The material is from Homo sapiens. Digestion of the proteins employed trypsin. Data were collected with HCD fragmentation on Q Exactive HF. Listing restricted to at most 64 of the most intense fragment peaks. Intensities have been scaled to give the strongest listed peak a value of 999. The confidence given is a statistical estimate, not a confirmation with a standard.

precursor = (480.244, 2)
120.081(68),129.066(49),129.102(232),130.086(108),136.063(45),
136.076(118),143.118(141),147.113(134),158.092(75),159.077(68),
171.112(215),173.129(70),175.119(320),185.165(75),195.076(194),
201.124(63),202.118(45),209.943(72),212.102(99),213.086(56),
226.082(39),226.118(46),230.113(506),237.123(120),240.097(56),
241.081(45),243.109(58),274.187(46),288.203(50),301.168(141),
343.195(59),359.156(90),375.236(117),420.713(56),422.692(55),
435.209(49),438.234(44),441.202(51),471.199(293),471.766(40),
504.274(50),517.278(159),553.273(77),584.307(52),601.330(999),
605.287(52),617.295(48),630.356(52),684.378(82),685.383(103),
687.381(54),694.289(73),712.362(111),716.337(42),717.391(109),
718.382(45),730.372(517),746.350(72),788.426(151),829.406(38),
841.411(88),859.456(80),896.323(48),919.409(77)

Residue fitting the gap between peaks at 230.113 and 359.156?
Between the peaks lies a gap of 129.043, matching glutamate (E), for which the residue mass is 129.043.

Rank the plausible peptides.
1. TQEPESIR | 0.99

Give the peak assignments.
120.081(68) ?,129.066(49) ?,129.102(232) ?,130.086(108) ?,136.063(45) ?,
136.076(118) ?,143.118(141) ?,147.113(134) ?,158.092(75) y1-NH3+,159.077(68) ?,
171.112(215) ?,173.129(70) int. SI-CO,175.119(320) y1+,185.165(75) ?,195.076(194) ?,
201.124(63) int. SI,202.118(45) a2+,209.943(72) ?,212.102(99) b2-H2O+,213.086(56) b2-NH3+,
226.082(39) ?,226.118(46) ?,230.113(506) b2+,237.123(120) ?,240.097(56) ?,
241.081(45) ?,243.109(58) ?,274.187(46) ?,288.203(50) y2+,301.168(141) y5++,
343.195(59) ?,359.156(90) b3+,375.236(117) y3+,420.713(56) y7-H2O++,422.692(55) ?,
435.209(49) ?,438.234(44) ?,441.202(51) ?,471.199(293) ?,471.766(40) ?,
504.274(50) y4+,517.278(159) ?,553.273(77) ?,584.307(52) y5-NH3+,601.330(999) y5+,
605.287(52) ?,617.295(48) ?,630.356(52) ?,684.378(82) ?,685.383(103) ?,
687.381(54) ?,694.289(73) ?,712.362(111) y6-H2O+,716.337(42) ?,717.391(109) ?,
718.382(45) ?,730.372(517) y6+,746.350(72) ?,788.426(151) ?,829.406(38) ?,
841.411(88) y7-NH3+,859.456(80) ?,896.323(48) ?,919.409(77) ?

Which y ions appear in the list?
y1, y2, y3, y4, y5 and y6.